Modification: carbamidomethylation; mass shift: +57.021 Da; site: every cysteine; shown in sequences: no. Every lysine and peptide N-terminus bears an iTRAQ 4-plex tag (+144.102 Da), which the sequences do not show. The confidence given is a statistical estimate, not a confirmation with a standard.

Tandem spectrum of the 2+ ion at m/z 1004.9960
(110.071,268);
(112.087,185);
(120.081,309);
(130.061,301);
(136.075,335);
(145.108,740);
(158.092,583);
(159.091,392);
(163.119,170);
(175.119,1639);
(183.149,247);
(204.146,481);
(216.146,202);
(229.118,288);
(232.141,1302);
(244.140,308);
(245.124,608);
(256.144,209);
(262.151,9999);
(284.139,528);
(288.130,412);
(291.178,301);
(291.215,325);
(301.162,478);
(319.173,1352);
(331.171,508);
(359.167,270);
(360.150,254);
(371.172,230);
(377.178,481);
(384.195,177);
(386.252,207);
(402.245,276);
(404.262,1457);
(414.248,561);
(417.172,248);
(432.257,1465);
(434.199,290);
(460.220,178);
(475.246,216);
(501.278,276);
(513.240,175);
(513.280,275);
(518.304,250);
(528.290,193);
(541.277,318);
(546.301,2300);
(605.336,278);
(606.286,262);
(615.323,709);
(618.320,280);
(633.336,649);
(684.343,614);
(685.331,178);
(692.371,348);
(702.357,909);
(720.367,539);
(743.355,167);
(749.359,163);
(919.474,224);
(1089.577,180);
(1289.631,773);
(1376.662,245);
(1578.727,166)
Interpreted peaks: y1 at 175.119, y2 at 262.151, y3 at 377.178, y4 at 434.199, y6 at 618.320, y7 at 749.359, y9 at 919.474, y12 at 1289.631, y13 at 1376.662, b1 at 232.141, b2 at 319.173, b3 at 432.257, b4 at 546.301, b5 at 633.336, b6 at 720.367, y1-17 at 158.092, y2-18 at 244.140, y2-17 at 245.124, y3-18 at 359.167, y3-17 at 360.150, y4-17 at 417.172, b2-18 at 301.162, b3-18 at 414.248, b4-18 at 528.290, b5-18 at 615.323, b6-18 at 702.357, a1 at 204.146, a2 at 291.178, a3 at 404.262, a4 at 518.304, a5 at 605.336, a6 at 692.371, internal PW-28 at 256.144, internal PW at 284.139, internal SPW at 371.172, internal PWSGL at 541.277, R-17 immonium at 112.087, W immonium at 159.091, whole tag at 145.108
Shortlist:
* SSLNSSPWSGLMALGN[Deamidated]SR (prob. 99%)
PTMs: deamidation on N16; Molecular formula: C82[13C]3H137N24[15N]O29S; Theoretical neutral mass: 2007.9806 Da; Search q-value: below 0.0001; Source protein: Dolichyl-diphosphooligosaccharide--protein glycosyltransferase subunit STT3B (Stt3b, Q3TDQ1); Observed mass: 2007.977 Da; Order not fixed by the main ion series: P7-S9, G10-L11, A13-L14

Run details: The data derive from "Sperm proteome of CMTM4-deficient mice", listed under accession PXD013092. Biological source: Mus musculus. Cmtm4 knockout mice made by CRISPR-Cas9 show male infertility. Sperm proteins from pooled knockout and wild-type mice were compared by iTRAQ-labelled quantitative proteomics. Conditions of this sample: material: sperm; itraq mix: Cmtm4 knockout and wild type. The digest was prepared with trypsin. Instrument = Q Exactive.